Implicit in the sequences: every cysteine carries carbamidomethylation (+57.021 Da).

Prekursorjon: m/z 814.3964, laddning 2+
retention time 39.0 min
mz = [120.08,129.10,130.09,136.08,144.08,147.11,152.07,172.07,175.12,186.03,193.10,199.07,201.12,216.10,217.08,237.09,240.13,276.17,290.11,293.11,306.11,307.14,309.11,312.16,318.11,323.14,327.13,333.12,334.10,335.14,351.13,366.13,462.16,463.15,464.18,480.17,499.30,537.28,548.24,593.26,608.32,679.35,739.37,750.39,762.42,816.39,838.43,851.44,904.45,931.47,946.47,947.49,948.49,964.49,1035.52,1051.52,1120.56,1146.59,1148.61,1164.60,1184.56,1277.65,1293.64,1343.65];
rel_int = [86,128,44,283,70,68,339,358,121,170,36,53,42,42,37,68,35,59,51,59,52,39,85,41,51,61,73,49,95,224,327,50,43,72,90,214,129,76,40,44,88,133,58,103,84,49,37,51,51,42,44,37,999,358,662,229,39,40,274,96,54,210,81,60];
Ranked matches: not identified
Measured neutral mass: 1626.778 Da

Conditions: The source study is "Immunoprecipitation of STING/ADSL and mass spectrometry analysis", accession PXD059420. The sample originates from Homo sapiens. The study looks for proteins that interact with STING under hypoxia in a breast cancer cell line, using anti-Flag immunoprecipitation of Flag-STING followed by gel separation and LC-MS/MS. It also maps phosphorylation of purified ADSL by IKKβ in an in vitro kinase assay. Sample conditions: strain: BT-549; material: cells; genotype: Flag-STING expression; treatment: anti-Flag immunoprecipitation. Protease used: trypsin. MS/MS on LTQ Orbitrap Elite, fragmentation by HCD.